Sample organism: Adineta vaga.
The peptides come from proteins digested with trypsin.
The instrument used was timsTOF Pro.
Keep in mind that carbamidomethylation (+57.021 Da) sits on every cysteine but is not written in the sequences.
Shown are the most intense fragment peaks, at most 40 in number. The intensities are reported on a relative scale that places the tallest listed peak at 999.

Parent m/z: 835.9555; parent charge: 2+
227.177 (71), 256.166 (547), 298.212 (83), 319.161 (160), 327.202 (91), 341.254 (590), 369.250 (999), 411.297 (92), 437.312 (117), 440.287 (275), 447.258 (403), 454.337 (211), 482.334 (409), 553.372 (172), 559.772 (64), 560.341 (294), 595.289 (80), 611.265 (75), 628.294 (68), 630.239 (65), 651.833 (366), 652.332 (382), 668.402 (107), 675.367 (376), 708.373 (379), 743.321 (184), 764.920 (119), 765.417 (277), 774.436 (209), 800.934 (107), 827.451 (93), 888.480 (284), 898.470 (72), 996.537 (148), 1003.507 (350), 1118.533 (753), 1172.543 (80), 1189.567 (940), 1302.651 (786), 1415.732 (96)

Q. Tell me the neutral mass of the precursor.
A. 1669.896 Da, calculated as (m/z − 1.00728) × 2.

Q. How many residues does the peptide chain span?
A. It has 16 residues.

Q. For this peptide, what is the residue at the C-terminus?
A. Lysine, written K.

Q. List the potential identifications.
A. {"AALILADDNVDIKGDK": "99%"}

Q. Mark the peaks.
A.
m/z 319.16: y_3
m/z 447.26: y_4
m/z 560.34: y_5
m/z 675.37: y_6
m/z 774.44: y_7
m/z 888.48: y_8
m/z 1003.51: y_9
m/z 1118.53: y_10
m/z 559.77: y_10^2
m/z 1189.57: y_11
m/z 595.29: y_11^2
m/z 1302.65: y_12
m/z 651.83: y_12^2
m/z 1415.73: y_13
m/z 708.37: y_13^2
m/z 764.92: y_14^2
m/z 256.17: b_3
m/z 369.25: b_4
m/z 482.33: b_5
m/z 553.37: b_6
m/z 668.40: b_7
m/z 996.54: b_10
m/z 1172.54: y_11-NH3
m/z 765.42: b_8-H2O
m/z 341.25: a_4
m/z 454.34: a_5
m/z 227.18: LI internal
m/z 298.21: ALI internal
m/z 411.30: ALIL internal
m/z 652.33: y_12^2+i

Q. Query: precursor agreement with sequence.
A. Using the theoretical m/z of 835.9516, one obtains an error of +4.7 ppm.

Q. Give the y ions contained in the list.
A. y3, y4, y5, y6, y7, y8, y9, y10, y11, y12, y13 and y14.

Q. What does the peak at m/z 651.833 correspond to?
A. It is y_12^2 at m/z 651.833: the last 12 residues (LADDNVDIKGDK), charge 2+.